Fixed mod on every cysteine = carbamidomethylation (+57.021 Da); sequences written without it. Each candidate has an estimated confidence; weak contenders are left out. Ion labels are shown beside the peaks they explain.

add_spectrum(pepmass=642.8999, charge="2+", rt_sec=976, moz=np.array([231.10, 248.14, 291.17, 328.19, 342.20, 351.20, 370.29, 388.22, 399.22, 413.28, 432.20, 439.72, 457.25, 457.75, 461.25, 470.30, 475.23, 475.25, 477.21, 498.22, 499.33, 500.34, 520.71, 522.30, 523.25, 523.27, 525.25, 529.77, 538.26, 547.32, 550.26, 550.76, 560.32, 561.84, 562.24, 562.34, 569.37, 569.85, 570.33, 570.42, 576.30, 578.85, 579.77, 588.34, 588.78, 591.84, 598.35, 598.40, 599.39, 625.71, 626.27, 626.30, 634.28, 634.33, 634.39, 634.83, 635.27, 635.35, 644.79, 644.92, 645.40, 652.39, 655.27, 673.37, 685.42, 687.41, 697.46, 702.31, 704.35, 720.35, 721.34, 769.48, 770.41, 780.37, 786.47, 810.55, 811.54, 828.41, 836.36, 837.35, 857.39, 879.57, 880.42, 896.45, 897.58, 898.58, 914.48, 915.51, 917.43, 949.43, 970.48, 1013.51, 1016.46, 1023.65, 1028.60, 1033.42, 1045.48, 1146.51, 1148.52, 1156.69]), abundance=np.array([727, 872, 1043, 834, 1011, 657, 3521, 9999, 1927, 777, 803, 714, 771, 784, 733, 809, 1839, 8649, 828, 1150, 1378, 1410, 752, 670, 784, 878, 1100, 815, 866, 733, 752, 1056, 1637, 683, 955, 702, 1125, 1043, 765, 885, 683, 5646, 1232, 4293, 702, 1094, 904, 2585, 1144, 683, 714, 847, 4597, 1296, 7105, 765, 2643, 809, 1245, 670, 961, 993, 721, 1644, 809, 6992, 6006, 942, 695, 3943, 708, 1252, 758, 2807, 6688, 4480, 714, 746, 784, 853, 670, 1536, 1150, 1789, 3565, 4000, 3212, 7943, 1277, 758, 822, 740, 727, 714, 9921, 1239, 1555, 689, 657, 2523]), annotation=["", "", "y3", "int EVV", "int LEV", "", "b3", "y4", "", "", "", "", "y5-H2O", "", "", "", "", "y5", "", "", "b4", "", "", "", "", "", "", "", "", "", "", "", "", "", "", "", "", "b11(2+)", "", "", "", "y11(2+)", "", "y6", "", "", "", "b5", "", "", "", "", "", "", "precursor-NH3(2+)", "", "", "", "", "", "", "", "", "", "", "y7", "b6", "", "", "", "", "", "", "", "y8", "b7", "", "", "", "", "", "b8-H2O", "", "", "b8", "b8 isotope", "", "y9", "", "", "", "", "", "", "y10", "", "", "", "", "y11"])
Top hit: KKLEVVISPGSK
Posterior probability: 99%
Runners-up: none in contention
Monoisotopic mass: 1283.7813 Da
Precursor mass error: +3.1 ppm
Share of listed intensity explained: 55%
Backbone bonds with an ion: 10 of 11
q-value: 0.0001

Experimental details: The analysed material came from Adineta vaga. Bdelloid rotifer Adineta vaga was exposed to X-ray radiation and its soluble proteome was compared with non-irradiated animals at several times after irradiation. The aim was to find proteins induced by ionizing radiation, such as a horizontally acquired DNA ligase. Sample details: material: whole animal soluble protein extract. Cleaved with trypsin. Instrument of acquisition: timsTOF Pro.